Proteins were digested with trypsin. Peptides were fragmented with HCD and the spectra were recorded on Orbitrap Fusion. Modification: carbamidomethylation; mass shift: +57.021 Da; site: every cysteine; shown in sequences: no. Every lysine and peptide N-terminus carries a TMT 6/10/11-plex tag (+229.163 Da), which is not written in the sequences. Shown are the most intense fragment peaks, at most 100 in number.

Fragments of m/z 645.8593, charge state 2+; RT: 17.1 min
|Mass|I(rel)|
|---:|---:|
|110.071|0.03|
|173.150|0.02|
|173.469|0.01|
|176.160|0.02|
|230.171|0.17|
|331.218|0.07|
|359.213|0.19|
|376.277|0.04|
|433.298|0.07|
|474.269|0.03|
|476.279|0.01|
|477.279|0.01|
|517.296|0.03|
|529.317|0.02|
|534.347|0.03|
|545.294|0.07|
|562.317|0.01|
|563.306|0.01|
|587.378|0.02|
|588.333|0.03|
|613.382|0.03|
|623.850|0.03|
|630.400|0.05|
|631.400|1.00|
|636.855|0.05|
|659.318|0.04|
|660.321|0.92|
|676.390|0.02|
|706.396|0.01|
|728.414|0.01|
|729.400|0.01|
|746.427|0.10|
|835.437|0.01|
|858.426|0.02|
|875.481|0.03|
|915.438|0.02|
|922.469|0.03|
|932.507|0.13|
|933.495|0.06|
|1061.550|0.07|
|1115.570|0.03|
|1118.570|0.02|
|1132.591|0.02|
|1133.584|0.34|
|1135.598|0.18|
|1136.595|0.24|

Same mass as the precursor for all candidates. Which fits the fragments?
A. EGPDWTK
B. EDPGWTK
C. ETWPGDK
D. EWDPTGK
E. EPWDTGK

Pick D, EWDPTGK.

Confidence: confident, 99%
What each peak is:
- 376.277: y1 +K
- 433.298: y2 +G
- 534.347: y3 +T
- 631.400: y4 +P
- 746.427: y5 +D
- 932.507: y6 +W
- 359.213: b1 +E
- 545.294: b2 +W
- 660.321: b3 +D
- 858.426: b5 +PT
- 915.438: b6 +G
- 728.414: y5-H2O
- 729.400: y5-NH3
- 331.218: a1
- 517.296: a2
- 636.855: parent-H2O^2+
- 230.171: tag ion